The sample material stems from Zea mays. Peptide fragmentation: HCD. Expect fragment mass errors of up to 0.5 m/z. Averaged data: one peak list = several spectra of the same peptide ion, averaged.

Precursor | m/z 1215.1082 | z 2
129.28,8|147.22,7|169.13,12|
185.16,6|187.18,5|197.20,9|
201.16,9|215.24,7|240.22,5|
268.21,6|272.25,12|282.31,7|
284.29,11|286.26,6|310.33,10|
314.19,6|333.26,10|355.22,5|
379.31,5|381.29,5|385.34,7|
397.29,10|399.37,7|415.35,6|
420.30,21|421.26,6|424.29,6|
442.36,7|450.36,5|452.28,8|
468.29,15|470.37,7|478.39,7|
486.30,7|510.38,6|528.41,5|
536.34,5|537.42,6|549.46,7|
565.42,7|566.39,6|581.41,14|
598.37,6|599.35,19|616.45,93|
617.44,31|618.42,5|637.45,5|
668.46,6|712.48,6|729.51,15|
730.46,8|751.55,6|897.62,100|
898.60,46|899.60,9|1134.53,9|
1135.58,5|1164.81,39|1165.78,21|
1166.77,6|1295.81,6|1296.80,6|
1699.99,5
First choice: LTIAEAMSSDDMPGIPALPVSWK
Chance of being right: 0.99
Mods: none | Stretches of unproven order: L1-T2, I3-A4, A6-M7, S8-D11, P13-I15, P16-A17, P19-V20
Peak assignments: y1-H2O = 129.28 | y1 = 147.22 | a2 = 187.18 | b2-H2O = 197.20 | b2 = 215.24 | b3-H2O = 310.33 | y2 = 333.26 | b4-H2O = 381.29 | b4 = 399.37 | y3 = 420.30 | y3 isotope = 421.26 | b5-H2O = 510.38 | b5 = 528.41 | b6-H2O = 581.41 | y5-H2O = 598.37 | b6 or y5-NH3 = 599.35 | y5 = 616.45 | y5 isotope = 617.44 | y6 = 729.51 | b7 = 730.46 | y8 = 897.62 | y8 isotope = 898.60 | b11 = 1134.53 | b11 isotope = 1135.58 | y11 = 1164.81 | y11 isotope = 1165.78 | y12 = 1295.81 | y12 isotope = 1296.80 | y16 = 1699.99